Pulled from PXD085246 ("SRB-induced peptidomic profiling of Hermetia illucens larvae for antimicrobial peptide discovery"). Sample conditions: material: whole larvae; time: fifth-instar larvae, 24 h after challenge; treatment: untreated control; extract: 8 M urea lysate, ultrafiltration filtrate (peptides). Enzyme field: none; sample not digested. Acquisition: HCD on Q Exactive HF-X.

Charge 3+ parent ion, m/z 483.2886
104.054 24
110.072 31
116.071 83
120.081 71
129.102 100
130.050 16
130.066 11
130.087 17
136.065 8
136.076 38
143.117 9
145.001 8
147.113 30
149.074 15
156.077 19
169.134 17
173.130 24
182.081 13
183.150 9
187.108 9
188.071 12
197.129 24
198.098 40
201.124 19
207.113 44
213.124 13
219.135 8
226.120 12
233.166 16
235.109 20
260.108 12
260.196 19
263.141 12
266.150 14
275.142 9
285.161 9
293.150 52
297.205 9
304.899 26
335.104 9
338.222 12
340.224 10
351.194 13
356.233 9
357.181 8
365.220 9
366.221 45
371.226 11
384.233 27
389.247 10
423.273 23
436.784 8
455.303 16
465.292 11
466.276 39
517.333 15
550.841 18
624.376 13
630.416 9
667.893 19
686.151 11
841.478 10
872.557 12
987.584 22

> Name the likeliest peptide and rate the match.
ISFIDNKIKELK
Estimated probability: 99%
Other candidates: none in contention

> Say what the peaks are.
{"y1+": 147.113, "y2+": 260.196, "y3+": 389.247, "y4+": 517.333, "y5+": 630.416, "y7+": 872.557, "y7++": 436.784, "y8+": 987.584, "y9++": 550.841, "y10++": 624.376, "y11++": 667.893, "b2+": 201.124, "y1-H2O+": 129.102, "y1-NH3+": 130.087, "y3-H2O+": 371.226, "a2+": 173.130, "immonium F": 120.081}

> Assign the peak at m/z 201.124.
That's b2+ at m/z 201.124, in other words the first 2 residues (IS), charge 1+.

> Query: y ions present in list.
y1, y2, y3, y4, y5, y7, y8, y9, y10 and y11.

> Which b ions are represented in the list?
b2.